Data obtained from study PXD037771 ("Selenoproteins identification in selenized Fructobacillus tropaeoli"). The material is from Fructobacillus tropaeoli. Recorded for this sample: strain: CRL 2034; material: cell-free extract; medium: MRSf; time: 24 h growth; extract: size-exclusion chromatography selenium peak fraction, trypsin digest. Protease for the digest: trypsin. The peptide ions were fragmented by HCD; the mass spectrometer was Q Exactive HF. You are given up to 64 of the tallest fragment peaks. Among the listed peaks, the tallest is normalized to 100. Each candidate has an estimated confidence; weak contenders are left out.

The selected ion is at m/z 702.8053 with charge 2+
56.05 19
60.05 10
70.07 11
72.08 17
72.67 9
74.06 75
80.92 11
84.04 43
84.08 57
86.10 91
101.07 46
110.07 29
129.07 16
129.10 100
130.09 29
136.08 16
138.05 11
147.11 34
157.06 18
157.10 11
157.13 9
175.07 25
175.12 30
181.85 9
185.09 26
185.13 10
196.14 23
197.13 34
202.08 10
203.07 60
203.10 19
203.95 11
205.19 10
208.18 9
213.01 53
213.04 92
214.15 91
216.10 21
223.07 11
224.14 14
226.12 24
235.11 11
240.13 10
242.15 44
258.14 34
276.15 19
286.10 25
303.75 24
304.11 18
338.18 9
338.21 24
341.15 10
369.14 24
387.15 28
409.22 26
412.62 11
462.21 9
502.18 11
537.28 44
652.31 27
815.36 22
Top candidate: SDTTNAYDQAYR
How sure: 0.99
Elemental formula: C58H85N17O24
Calculated mass: 1403.5953 Da
Share of listed intensity explained: 29%
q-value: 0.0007
Precursor neutral mass: 1403.596 Da
Peptide ends: one end was not made by the enzyme
Peak assignments: 60.05: a1, 74.06: Imm-T, 84.04: Imm-Q-NH3, 101.07: Imm-Q, 136.08: Imm-Y, 175.07: a2, 175.12: y1, 203.07: b2, 286.10: b3-H2O, 304.11: b3, 387.15: b4-H2O, 409.22: y3, 502.18: b5-NH3, 537.28: y4, 652.31: y5